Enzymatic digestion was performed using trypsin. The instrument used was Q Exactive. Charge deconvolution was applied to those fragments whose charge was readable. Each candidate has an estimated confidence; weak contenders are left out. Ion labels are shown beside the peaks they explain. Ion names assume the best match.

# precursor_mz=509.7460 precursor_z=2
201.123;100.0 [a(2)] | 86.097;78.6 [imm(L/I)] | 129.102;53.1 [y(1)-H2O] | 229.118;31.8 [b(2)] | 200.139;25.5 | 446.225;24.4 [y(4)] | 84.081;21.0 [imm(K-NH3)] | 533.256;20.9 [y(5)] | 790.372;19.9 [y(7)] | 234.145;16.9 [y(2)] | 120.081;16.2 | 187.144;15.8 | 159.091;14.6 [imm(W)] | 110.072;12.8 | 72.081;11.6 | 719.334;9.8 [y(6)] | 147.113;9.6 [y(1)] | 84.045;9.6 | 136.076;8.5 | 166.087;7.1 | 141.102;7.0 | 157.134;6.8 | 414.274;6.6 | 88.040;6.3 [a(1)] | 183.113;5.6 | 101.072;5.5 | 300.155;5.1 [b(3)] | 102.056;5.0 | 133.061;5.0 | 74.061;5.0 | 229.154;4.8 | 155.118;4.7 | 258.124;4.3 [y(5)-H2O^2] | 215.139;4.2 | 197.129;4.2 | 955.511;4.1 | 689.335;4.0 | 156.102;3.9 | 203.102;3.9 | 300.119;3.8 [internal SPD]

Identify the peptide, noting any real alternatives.
DIAWSPDSK (0.99)

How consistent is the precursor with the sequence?
That is an error of +0.7 ppm, since the calculated m/z is 509.7456.

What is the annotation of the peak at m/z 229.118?
The peak at m/z 229.118 is b(2): the first 2 residues (DI), charge 1+.

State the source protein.
Actin-interacting protein 1 (NEMVEDRAFT_v1g164461, A7RZB4), residues 107 to 115.